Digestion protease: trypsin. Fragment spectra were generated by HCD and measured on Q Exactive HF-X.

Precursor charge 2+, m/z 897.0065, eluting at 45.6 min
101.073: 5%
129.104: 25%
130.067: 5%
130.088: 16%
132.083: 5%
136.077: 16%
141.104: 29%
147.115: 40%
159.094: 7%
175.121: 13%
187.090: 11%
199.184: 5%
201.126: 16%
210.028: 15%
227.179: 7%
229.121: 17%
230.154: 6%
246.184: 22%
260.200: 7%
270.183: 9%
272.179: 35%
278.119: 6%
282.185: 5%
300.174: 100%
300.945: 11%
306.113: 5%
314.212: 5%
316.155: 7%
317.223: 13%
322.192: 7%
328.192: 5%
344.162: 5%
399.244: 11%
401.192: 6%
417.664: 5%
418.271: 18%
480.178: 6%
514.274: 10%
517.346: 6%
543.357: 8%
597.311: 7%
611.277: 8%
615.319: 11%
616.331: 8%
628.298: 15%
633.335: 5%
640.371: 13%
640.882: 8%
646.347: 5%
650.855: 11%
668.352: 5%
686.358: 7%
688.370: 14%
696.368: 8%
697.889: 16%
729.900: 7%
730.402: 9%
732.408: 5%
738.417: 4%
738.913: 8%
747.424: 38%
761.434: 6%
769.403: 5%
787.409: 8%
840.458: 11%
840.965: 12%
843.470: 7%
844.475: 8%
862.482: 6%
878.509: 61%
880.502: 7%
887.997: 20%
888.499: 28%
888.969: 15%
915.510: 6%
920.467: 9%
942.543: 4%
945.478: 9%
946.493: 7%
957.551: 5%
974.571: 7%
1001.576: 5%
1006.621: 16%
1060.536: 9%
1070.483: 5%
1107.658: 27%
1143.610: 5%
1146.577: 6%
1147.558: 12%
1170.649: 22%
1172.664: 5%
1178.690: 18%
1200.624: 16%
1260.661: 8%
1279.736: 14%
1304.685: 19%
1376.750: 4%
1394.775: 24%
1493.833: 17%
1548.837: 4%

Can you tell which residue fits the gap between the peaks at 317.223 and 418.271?
Spacing 101.048 -> threonine (T), residue mass 101.048.

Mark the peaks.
{"300.174": "b2", "878.509": "y8", "147.115": "y1", "747.424": "y14²⁺", "272.179": "a2", "888.499": "p-NH3²⁺", "1107.658": "y10", "129.104": "y1-H2O", "1394.775": "y13", "246.184": "y2", "887.997": "p-H2O²⁺", "418.271": "y4", "1178.690": "y11", "1493.833": "y14", "130.088": "y1-NH3", "697.889": "y13²⁺", "136.077": "Y immonium", "201.126": "int. VT", "1279.736": "y12", "688.370": "b12²⁺", "317.223": "y3", "640.371": "y12²⁺", "840.965": "y15²⁺+i", "615.319": "b5", "840.458": "y15²⁺", "399.244": "b3", "514.274": "b4", "730.402": "b13-H2O²⁺+i", "787.409": "b7", "738.913": "y14-NH3²⁺", "159.094": "W immonium", "597.311": "b5-H2O", "686.358": "b6", "729.900": "b13-H2O²⁺", "316.155": "int. VDT", "915.510": "b8", "517.346": "y5", "230.154": "int. TK", "769.403": "b7-H2O", "633.335": "int. PTYVTA", "668.352": "b6-H2O", "1376.750": "y13-H2O", "738.417": "y14-H2O²⁺"}

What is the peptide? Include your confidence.
LWVDTATKPTYVTAVK (prob. 99%)

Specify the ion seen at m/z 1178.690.
The m/z 1178.690 peak is y11, meaning the last 11 residues (ATKPTYVTAVK), charge 1+.